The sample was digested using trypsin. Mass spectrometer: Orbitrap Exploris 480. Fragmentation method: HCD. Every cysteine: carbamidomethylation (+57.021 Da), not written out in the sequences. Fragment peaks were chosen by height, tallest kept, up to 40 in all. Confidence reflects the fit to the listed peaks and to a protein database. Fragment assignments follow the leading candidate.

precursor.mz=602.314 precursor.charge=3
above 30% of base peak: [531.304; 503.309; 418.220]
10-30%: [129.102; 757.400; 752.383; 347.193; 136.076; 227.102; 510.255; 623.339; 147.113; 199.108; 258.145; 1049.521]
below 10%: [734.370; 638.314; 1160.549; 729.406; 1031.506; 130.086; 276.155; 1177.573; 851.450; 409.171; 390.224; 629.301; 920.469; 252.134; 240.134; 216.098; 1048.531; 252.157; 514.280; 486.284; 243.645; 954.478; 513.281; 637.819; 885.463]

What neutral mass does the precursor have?
1803.920 Da. Working: subtract the proton mass 1.00728 from the m/z, then multiply by 3.

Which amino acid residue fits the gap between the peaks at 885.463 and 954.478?
The gap equals 69.015 and corresponds to serine (S) with dehydration, which has a residue mass of 69.021.

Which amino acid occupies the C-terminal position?
Residue: lysine (K).

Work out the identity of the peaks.
y1 at 147.11 | y2 at 276.16 | y3 at 347.19 | y4 at 510.26 | y5 at 623.34 | y6 at 752.38 | y7 at 851.45 | y8 at 920.47 | y9 at 1048.53 | y10 at 1177.57 | y11++ at 637.82 | b3 at 418.22 | b4 at 531.30 | b6 at 757.40 | b7 at 885.46 | b8 at 954.48 | y1-H2O at 129.10 | y1-NH3 at 130.09 | y2-H2O at 258.15 | y6-H2O at 734.37 | y9-NH3 at 1031.51 | y10-NH3 at 1160.55 | y11-NH3++ at 629.30 | b4-NH3 at 514.28 | a3 at 390.22 | a4 at 503.31 | a6 at 729.41 | int. PE-CO at 199.11 | int. PE at 227.10 | immonium Y at 136.08

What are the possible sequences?
1. RFNIPEQS(-h2o)VELYAEK, fairly confident, 90%